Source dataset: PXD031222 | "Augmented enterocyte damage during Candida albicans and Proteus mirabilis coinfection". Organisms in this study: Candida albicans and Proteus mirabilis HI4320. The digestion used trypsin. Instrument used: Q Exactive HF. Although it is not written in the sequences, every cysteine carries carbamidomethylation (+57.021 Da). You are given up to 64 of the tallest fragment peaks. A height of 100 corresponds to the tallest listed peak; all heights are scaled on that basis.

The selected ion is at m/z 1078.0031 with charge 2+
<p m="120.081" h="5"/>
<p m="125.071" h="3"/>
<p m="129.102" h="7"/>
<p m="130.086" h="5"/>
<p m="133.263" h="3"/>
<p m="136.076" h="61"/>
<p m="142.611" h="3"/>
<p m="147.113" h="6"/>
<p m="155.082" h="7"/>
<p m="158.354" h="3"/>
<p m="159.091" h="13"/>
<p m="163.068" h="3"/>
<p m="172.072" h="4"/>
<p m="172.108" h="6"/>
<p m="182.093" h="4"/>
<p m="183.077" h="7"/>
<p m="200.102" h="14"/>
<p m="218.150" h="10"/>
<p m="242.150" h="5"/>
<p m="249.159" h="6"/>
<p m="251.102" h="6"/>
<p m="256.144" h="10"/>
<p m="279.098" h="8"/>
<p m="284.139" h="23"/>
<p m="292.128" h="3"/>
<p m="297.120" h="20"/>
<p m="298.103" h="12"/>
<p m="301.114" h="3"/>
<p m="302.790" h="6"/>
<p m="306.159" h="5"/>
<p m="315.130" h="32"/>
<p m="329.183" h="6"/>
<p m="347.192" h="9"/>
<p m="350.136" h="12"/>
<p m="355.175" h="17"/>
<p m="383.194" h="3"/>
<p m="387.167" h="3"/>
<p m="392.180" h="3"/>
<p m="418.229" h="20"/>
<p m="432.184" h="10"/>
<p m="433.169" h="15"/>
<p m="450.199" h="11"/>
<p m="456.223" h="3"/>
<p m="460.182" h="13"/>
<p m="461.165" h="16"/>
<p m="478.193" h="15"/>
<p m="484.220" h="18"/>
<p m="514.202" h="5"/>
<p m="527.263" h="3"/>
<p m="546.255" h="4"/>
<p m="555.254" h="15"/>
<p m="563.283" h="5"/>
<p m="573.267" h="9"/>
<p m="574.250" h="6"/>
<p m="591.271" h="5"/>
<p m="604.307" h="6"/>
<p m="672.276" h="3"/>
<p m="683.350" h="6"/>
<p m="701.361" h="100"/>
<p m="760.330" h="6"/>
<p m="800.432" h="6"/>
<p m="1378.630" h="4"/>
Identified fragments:
y6: 701.361
imm. Y: 136.076
b3: 315.130
int(PW): 284.139
b3-H2O: 297.120
y4: 418.229
int(PWAE): 484.220
int(PWA): 355.175
b4-NH3: 461.165
int(PWAEA): 555.254
b4: 478.193
b2: 200.102
imm. W: 159.091
b4-H2O: 460.182
b3-NH3: 298.103
int(ADY): 350.136
a4: 450.199
y2: 218.150
int(PW-CO): 256.144
b5-H2O: 573.267
y3: 347.192
int(DY): 279.098
b2-NH3: 183.077
y1-H2O: 129.102
b5-NH3: 574.250
a2: 172.108
y1: 147.113
int(DY-CO): 251.102
y3-H2O: 329.183
b6-NH3: 760.330
y7: 800.432
y6-H2O: 683.350
y5: 604.307
imm. F: 120.081
b5: 591.271
a5: 563.283
y1-NH3: 130.086
b2-H2O: 182.093
int(NG): 172.072
y12: 1378.630
int(WAE): 387.167
int(NGE): 301.114
int(DYI): 392.180
Likeliest peptide: QADYIWFNGEMVPWAEAK (0.99)
Modified residues: none
Calculated monoisotopic mass: 2153.9881 Da
Error: +1.7 ppm
Explained intensity: 86%
Bond coverage: 12 of 17
From protein: Branched-chain-amino-acid aminotransferase (ilvE, B4F1U2)
Location: 4-21
Protein's organism: Proteus mirabilis
Stretches of unproven order: Q1-A2, F7-M11